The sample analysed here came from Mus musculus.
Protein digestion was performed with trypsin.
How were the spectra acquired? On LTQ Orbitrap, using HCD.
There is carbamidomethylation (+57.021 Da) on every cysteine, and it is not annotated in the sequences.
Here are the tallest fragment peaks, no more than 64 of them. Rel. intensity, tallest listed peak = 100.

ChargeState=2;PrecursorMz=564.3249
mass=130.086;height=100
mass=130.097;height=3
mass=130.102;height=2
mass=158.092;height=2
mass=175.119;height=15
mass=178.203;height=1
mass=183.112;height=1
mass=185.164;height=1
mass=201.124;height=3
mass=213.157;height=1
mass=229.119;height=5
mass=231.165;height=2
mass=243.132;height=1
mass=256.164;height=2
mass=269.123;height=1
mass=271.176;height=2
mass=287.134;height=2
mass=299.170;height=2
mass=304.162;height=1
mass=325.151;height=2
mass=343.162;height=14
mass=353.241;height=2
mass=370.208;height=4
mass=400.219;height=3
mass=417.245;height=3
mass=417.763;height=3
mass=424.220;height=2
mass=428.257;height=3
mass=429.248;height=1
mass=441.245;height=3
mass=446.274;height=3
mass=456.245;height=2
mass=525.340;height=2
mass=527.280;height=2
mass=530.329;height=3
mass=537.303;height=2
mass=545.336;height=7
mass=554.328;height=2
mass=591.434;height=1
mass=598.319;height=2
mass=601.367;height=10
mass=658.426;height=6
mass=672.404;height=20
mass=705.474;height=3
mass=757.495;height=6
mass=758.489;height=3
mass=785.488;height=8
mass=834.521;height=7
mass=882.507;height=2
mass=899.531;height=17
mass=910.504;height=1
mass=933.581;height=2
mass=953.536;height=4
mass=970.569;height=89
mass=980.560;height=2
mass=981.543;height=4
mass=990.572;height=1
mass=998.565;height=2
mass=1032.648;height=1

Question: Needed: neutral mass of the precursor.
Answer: 1126.635 Da, where the mass equals 2 times (m/z − 1.00728).

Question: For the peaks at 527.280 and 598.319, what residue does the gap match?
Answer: Difference 71.039, in line with alanine (A) (residue mass 71.037).

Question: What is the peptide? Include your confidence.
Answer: (me2)-EANLAAIIER
Posterior probability: 90%
Other contenders: nothing close

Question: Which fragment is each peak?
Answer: a1 = 130.09, y9 = 970.57, y6 = 672.40, y8 = 899.53, y1 = 175.12, b3 = 343.16, y5 = 601.37, y7 = 785.49, b2 = 229.12, b9 = 953.54, int(ANLA) = 370.21, y4 = 530.33, y3 = 417.25, a2 = 201.12, y3-NH3 = 400.22, b3-H2O = 325.15, b4 = 456.25, int(LAA) = 256.16, b5 = 527.28, int(ANL) = 299.17, y2-NH3 = 287.13, y1-NH3 = 158.09, b6 = 598.32, y8-NH3 = 882.51, y2 = 304.16, int(IE) = 243.13

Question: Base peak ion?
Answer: m/z: 130.086 | Ion: a1 | Description: the first residue (E), charge 1+, minus CO

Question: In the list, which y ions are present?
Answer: y1, y2, y3, y4, y5, y6, y7, y8 and y9.

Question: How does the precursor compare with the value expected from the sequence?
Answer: By calculation the m/z is 564.3246, which means an error of +0.6 ppm.